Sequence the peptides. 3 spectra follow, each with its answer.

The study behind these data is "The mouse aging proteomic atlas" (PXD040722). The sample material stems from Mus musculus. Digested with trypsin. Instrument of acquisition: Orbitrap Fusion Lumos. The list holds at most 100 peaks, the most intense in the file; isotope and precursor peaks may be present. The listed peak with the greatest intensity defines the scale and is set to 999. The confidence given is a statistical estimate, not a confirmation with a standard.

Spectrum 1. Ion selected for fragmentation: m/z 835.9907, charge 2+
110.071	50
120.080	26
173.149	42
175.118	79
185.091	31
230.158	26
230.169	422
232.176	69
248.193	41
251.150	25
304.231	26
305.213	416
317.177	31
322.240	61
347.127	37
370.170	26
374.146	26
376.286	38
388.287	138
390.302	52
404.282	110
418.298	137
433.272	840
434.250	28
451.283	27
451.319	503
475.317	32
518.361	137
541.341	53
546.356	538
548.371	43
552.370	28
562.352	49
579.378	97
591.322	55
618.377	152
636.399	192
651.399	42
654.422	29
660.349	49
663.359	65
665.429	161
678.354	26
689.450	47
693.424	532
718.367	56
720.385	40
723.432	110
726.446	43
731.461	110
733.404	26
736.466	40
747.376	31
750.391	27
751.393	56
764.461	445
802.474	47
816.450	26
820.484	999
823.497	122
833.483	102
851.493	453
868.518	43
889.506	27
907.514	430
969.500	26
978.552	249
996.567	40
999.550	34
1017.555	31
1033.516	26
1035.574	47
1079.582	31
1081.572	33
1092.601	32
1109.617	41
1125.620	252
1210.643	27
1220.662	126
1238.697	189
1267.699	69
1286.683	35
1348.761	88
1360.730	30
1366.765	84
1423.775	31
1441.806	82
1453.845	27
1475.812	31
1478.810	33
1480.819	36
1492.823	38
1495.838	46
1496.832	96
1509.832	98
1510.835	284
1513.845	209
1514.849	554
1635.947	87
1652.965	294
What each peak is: 451.319 y1 +K(+304.21), 579.378 y2 +Q, 636.399 y3 +G, 723.432 y4 +S, 820.484 y5 +P, 907.514 y6 +S, 978.552 y7 +A, 1125.620 y8 +F, 1238.697 y9 +L, 433.272 b1 +(+304.21)-Q, 546.356 b2 +L, 693.424 b3 +F, 764.461 b4 +A, 851.493 b5 +S, 1035.574 b7 +PS, 1092.601 b8 +G, 1220.662 b9 +Q, 562.352 y2-NH3, 802.474 y5-H2O, 889.506 y6-H2O, 833.483 b5-H2O, 518.361 a2, 665.429 a3, 736.466 a4, 823.497 a5, 185.091 internal SP, 370.170 internal PSGQ, 120.080 immonium F, 305.213 intact tag
Candidates, best first:
#1 (+304.21)-QLFASPSGQK(+304.21) | firm
Observed mass: 1669.967 Da; Stretches of unproven order: none

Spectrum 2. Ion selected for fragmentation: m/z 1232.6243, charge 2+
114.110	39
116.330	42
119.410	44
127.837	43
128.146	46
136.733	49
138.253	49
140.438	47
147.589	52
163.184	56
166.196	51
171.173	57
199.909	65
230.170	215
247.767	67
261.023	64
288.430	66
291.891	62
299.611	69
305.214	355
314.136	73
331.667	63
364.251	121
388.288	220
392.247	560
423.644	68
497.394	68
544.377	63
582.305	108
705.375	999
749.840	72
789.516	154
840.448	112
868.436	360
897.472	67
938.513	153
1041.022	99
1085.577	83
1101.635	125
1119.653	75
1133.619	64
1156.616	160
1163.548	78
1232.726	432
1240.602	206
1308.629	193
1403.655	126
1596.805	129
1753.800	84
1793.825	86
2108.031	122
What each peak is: 789.516 y4, 938.513 y5 +C[+45.9877], 1085.577 y6 +F, 1156.616 y7 +A, 1596.805 y11, 392.247 b1 +[+304.2071]-S, 705.375 b4 +PTD, 868.436 b5 +Y, 1308.629 b9, 2108.031 b13, 364.251 a1, 314.136 internal PTD, 582.305 internal C[+45.9877]K[+304.2071], 305.214 intact tag
Candidates, best first:
#1 [+304.2071]-SPTDYPVEDAFC[+45.9877]K[+304.2071]PQL | good
Observed mass: 2463.234 Da

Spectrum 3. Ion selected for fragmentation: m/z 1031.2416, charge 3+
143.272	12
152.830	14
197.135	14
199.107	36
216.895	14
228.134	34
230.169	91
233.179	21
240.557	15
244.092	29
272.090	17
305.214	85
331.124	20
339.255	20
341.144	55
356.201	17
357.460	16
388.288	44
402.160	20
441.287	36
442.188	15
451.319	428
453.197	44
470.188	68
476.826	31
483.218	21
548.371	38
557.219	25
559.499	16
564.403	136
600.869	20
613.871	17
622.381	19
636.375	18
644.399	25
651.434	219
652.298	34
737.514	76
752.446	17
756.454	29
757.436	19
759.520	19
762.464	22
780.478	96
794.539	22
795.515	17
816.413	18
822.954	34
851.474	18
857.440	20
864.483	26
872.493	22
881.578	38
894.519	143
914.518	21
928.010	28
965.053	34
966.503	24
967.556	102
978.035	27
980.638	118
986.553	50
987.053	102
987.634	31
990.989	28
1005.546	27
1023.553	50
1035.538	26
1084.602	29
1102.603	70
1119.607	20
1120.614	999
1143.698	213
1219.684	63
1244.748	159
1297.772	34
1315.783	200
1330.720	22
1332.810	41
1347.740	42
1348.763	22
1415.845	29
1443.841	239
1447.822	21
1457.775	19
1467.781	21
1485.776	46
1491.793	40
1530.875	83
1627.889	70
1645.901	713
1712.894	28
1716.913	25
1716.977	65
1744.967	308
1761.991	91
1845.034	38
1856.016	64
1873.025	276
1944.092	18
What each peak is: 451.319 y1 +K(+304.21), 564.403 y2 +I, 651.434 y3 +S, 780.478 y4 +E, 894.519 y5 +N, 1023.553 y6 +E, 1120.614 y7 +P, 1219.684 y8 +V, 1347.740 y9 +Q, 737.514 b1 +(+304.21)-K(+304.21), 794.539 b2 +G, 441.287 b3++ +S, 980.638 b4 +V, 1143.698 b5 +Y, 1244.748 b6 +T, 1315.783 b7 +A, 1443.841 b8 +Q, 1530.875 b9 +S, 1645.901 b10 +D, 1744.967 b11 +V, 1873.025 b12 +Q, 986.553 b13++ +V, 762.464 y4-H2O, 1005.546 y6-H2O, 1102.603 y7-H2O, 1330.720 y9-NH3, 966.503 y15-NH3++, 613.871 b6-H2O++, 1297.772 b7-H2O, 1627.889 b10-H2O, 928.010 b12-H2O++, 978.035 b13-NH3++, 1415.845 a8, 1716.977 a11, 1845.034 a12, 228.134 internal VQ, 244.092 internal EN, 331.124 internal QSD, 341.144 internal PEN, 402.160 internal AQSD, 470.188 internal PENE, 557.219 internal PENES, 305.214 intact tag, 987.053 b13++ 13C
Candidates, best first:
#1 (+304.21)-K(+304.21)GSVYTAQSDVQVPENESIK(+304.21) | firm
Observed mass: 3090.703 Da; Stretches of unproven order: none